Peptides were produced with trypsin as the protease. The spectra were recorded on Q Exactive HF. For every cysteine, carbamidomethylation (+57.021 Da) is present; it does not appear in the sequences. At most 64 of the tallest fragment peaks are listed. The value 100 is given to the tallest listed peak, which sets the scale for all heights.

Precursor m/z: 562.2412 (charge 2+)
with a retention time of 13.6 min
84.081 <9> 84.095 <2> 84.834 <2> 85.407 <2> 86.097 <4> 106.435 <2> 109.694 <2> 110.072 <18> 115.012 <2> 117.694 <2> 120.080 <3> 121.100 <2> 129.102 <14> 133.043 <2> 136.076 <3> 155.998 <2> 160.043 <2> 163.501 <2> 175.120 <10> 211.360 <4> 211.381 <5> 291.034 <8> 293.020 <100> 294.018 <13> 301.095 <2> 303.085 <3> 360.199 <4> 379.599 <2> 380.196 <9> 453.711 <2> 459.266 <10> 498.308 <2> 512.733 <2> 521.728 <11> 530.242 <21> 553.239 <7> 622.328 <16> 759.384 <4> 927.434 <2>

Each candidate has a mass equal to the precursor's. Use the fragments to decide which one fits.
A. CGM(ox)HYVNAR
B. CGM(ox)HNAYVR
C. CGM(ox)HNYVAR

A fits best.

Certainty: 99%
Fragment ions: 110.072 [imm. H]; 133.043 [a1]; 136.076 [imm. Y]; 175.120 [y1]; 301.095 [b3-CH4SO]; 360.199 [y3]; 380.196 [y6++]; 453.711 [y7++]; 459.266 [y4]; 530.242 [precursor-CH4SO++]; 553.239 [precursor-H2O++]; 622.328 [y5]; 759.384 [y6]